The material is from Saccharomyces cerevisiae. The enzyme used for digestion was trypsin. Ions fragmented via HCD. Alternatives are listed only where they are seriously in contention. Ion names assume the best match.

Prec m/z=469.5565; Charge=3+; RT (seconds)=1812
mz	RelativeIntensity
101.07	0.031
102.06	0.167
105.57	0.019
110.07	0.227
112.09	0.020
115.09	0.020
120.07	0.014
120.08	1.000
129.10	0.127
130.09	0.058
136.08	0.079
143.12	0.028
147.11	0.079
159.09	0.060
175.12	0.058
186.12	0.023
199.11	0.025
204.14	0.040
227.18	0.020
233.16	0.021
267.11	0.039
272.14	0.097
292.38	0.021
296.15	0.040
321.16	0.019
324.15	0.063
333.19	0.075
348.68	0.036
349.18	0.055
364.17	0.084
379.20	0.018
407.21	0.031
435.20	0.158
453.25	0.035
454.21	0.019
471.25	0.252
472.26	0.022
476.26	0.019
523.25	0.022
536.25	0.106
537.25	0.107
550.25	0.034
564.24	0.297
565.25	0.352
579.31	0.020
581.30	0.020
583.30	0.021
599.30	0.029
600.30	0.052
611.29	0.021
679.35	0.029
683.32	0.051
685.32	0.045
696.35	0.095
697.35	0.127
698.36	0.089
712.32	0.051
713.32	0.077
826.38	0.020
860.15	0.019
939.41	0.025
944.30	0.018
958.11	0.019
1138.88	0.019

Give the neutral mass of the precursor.
It comes to 1405.648 Da, via (m/z − 1.00728) × 3.

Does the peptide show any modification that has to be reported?
No modification to report.

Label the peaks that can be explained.
147.11 (y1 +K), 333.19 (y2 +W), 599.30 (y4 +EH), 696.35 (y5 +P), 348.68 (y5^2), 272.14 (b2 +RD), 435.20 (b3 +Y), 564.24 (b4 +E), 129.10 (y1-H2O), 130.09 (y1-NH3), 407.21 (a3), 536.25 (a4), 267.11 (int(EH)), 296.15 (int(HW-CO)), 324.15 (int(HW)), 364.17 (int(PEH)), 550.25 (int(PEHW)), 102.06 (imm(E)), 110.07 (imm(H)), 112.09 (imm(R-NH3)), 120.08 (imm(F)), 136.08 (imm(Y)), 159.09 (imm(W))

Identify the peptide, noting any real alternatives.
RDYEFPEHWK - 0.99

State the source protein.
Small ribosomal subunit protein mS35 (RSM24, Q03976), residues 290 to 299.